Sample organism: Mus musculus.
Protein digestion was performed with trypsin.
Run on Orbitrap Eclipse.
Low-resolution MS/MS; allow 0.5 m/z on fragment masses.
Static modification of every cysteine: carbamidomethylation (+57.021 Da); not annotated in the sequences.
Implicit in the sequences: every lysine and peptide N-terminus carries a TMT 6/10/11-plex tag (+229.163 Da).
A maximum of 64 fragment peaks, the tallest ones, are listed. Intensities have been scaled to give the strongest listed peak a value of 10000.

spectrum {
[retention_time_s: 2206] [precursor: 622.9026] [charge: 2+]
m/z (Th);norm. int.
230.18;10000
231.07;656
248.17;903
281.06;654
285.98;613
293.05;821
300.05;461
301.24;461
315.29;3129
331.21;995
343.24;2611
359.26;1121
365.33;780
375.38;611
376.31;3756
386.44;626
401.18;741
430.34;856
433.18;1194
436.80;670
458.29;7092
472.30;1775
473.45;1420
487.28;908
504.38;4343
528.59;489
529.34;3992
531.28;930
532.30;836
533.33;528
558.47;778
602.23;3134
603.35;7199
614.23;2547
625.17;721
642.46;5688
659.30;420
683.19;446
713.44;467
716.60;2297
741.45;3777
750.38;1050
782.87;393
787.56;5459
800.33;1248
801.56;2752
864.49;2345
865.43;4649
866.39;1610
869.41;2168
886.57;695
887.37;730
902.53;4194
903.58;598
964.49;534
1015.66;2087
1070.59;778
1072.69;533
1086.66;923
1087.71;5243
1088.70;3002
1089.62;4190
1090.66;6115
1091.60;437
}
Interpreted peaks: 376.31 y1 +K; 504.38 y2 +Q; 603.35 y3 +V; 716.60 y4 +L; 787.56 y5 +A; 902.53 y6 +D; 343.24 b1 +I; 458.29 b2 +D; 529.34 b3 +A; 642.46 b4 +L; 741.45 b5 +V; 869.41 b6 +Q; 487.28 y2-NH3; 315.29 a1; 430.34 a2; 713.44 a5; 614.23 prec-H2O++; 903.58 y6 M+1
Best match: IDALVQK
Confidence in the match: firm, 99%
Other contenders: none found
Formula: C51[13C]8H103N11[15N]2O15; Calculated monoisotopic mass: 1243.7906 Da; Explained intensity: 46%; Bonds covered: 6 of 6; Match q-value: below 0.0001; Protein: Cubilin (Cubn, Q9JLB4); Residues: 800-806; Protein's organism: Mus musculus; Precursor neutral mass: 1243.791 Da